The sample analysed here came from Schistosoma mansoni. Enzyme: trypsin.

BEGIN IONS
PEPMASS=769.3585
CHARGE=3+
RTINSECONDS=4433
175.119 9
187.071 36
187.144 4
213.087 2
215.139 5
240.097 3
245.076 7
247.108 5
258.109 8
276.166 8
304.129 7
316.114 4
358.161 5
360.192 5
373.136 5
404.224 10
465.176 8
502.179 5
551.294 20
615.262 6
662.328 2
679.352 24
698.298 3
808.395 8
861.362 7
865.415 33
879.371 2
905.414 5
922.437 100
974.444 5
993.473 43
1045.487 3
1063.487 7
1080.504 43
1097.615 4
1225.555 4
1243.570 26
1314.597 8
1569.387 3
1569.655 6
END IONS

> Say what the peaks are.
  175.12 y1
  187.07 b2
  187.14 internal-TL-CO
  215.14 internal-TL
  240.10 b3-H2O
  245.08 internal-DE
  258.11 b3
  276.17 y2
  316.11 internal-ADE
  358.16 internal-DEL
  373.14 b4
  404.22 y3
  502.18 b5
  551.29 y4
  615.26 b6
  662.33 y5-NH3
  679.35 y5
  808.40 y6
  861.36 b8-H2O
  865.42 y7
  879.37 b8
  905.41 y8-NH3
  922.44 y8
  974.44 b9-H2O
  993.47 y9
  1045.49 b10-H2O
  1063.49 b10
  1080.50 y10
  1225.56 y11-H2O
  1243.57 y11
  1314.60 y12

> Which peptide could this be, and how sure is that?
DAADELYTLAYSAGGEQFQTR
Confidence: 0.99